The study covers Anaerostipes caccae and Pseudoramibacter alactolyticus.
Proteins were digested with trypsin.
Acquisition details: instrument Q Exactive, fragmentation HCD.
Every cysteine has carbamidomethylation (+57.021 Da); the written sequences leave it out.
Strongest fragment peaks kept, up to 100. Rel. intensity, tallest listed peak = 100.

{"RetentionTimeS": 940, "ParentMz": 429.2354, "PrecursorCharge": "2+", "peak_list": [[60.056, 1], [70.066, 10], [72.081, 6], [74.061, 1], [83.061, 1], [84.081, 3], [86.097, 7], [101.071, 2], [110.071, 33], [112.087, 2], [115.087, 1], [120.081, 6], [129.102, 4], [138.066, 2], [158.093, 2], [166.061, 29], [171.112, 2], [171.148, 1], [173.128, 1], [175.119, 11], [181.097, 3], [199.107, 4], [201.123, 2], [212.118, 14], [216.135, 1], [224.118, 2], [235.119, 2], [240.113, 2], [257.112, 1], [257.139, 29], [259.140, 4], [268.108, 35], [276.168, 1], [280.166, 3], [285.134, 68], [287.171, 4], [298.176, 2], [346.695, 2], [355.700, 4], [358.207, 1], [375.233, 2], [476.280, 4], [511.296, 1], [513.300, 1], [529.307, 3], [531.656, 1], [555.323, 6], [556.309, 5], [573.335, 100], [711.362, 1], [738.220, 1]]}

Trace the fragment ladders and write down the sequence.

Charge 2+ and m/z 429.2354 put the neutral mass of the precursor at 856.456 Da.

y series, C-terminal end first, starting from the mass of water plus a proton (19.018):
y1 175.119: +156.101 = R
y2 276.168: +101.049 = T
y3 375.233: +99.065 = V
y4 476.280: +101.047 = T
y5 573.335: +97.055 = P
Delta (MH+ - last y): 284.13 = tentatively F + H, order unknown

The steps fix [284.13 Da]PTVTR, where a mass stands for residues that they leave open.

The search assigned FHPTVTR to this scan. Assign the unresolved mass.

284.13: FH, 284.127 by calculation
Total: 856.456 Da calculated, 856.456 Da from the precursor.

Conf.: 99%
Assigned peaks: 175.119 (y1) | 276.168 (y2) | 375.233 (y3) | 476.280 (y4) | 573.335 (y5) | 287.171 (y5++) | 355.700 (y6++) | 285.134 (b2) | 158.093 (y1-NH3) | 259.140 (y2-NH3) | 358.207 (y3-NH3) | 555.323 (y5-H2O) | 556.309 (y5-NH3) | 346.695 (y6-H2O++) | 257.139 (a2) | 171.112 (internal-PT-CO) | 173.128 (internal-TV-CO) | 181.097 (internal-PT-H2O) | 199.107 (internal-PT) | 201.123 (internal-TV) | 235.119 (internal-HP) | 280.166 (internal-PTV-H2O) | 298.176 (internal-PTV) | 70.066 (immonium P) | 72.081 (immonium V) | 74.061 (immonium T) | 110.071 (immonium H) | 112.087 (immonium R-NH3) | 120.081 (immonium F)